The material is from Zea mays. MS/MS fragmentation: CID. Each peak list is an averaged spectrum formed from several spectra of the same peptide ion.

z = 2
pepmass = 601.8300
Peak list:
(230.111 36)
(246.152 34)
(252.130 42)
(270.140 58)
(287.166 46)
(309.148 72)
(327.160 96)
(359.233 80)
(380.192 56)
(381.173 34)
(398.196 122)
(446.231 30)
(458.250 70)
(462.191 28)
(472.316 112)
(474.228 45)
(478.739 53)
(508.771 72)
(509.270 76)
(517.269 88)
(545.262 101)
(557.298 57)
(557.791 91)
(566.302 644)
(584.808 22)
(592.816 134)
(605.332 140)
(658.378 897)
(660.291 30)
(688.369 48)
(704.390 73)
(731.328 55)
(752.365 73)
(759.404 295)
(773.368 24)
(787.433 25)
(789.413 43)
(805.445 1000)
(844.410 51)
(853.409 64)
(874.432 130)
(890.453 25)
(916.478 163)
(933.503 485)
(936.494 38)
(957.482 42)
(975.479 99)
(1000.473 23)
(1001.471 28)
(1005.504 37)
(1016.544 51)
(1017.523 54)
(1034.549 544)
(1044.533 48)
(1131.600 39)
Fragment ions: 246.152 is y2, 359.233 is y3, 472.316 is y4, 658.378 is y6, 805.445 is y7, 933.503 is y8, 1034.549 is y9, 1131.600 is y10, 566.302 is y10++, 270.140 is b3, 398.196 is b4, 545.262 is b5, 731.328 is b7, 844.410 is b8, 957.482 is b9, 787.433 is y7-H2O, 916.478 is y8-NH3, 458.250 is y8-H2O++, 1016.544 is y9-H2O, 1017.523 is y9-NH3, 508.771 is y9-H2O++, 509.270 is y9-NH3++, 557.298 is y10-H2O++, 557.791 is y10-NH3++, 252.130 is b3-H2O, 380.192 is b4-H2O, 381.173 is b4-NH3, 517.269 is a5, 592.816 is prec-H2O++, 230.111 is int TQ, 309.148 is int PTQ-H2O, 327.160 is int PTQ, 462.191 is int QFGE, 474.228 is int PTQF, 660.291 is int PTQFGE
Peptide call: APTQFGEIIAR [almost certain]
Calculated monoisotopic mass: 1201.6455 Da | Share of listed intensity explained: 81%